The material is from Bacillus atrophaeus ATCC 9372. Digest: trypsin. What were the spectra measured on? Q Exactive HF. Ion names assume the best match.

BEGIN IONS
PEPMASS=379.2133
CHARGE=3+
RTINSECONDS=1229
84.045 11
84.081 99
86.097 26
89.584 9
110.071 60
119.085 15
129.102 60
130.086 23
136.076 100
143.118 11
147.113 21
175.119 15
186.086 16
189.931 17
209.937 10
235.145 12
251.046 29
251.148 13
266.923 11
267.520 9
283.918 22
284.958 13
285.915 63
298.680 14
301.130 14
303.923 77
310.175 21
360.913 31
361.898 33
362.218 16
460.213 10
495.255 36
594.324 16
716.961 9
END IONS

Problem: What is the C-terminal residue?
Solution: Lysine (K)

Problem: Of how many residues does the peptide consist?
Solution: A total of 9 residues.

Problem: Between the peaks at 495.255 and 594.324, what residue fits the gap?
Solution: Delta = 99.069; match: valine (V) (residue mass 99.068).

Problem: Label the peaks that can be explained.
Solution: 147.113 y1, 310.175 y2, 495.255 y4, 594.324 y5, 129.102 y1-H2O, 130.086 y1-NH3, 362.218 b3-NH3, 84.045 immonium Q-NH3, 84.081 immonium K-NH3, 86.097 immonium L/I, 110.071 immonium H, 136.076 immonium Y

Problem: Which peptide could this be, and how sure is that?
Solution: KLHYVGQYK
Conf.: very strong
Also possible: none found